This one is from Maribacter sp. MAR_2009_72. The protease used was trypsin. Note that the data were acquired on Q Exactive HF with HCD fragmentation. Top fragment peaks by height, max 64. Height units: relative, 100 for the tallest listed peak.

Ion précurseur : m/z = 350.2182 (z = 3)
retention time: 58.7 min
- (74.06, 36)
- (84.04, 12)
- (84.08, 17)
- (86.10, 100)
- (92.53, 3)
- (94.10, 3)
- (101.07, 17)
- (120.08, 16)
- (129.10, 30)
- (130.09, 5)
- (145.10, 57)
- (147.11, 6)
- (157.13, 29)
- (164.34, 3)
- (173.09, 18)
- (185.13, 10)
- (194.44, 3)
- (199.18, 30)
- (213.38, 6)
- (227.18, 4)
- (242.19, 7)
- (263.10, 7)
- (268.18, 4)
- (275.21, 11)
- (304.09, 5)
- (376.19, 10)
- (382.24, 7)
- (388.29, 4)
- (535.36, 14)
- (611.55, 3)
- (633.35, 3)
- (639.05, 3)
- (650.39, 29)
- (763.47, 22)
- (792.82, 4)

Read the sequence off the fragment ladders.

Neutral precursor mass: 1047.633 Da, from m/z 350.2182 at charge 3+.

y-ion series, C-terminus onward, starting at 19.018 (water plus a proton):
y1 147.11: +128.09 = K
y2 275.21: +128.10 = K
y3 388.29: +113.08 = L/I
y4 535.36: +147.07 = F
y5 650.39: +115.03 = D
y6 763.47: +113.08 = L/I
Delta (MH+ - last y): 285.17 = an unread stretch

These singly charged ions give only part of the sequence: <285.17>LDFLKK. Read L as L or I.

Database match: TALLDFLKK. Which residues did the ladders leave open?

- TAL: calculated 285.169, observed 285.17
The peptide's calculated mass is 1047.633 Da.

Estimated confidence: very high
Fragment assignments:
74.06	y1^2
84.08	imm(K-NH3)
86.10	imm(L/I)
120.08	imm(F)
129.10	y1-H2O
130.09	y1-NH3
145.10	a2
147.11	y1
157.13	int. AL-CO
173.09	b2
185.13	int. AL
199.18	int. LL-CO
227.18	int. LL
242.19	int. LK
263.10	int. DF
268.18	y4^2
275.21	y2
376.19	int. LDF
382.24	y6^2
388.29	y3
535.36	y4
633.35	y5-NH3
650.39	y5
763.47	y6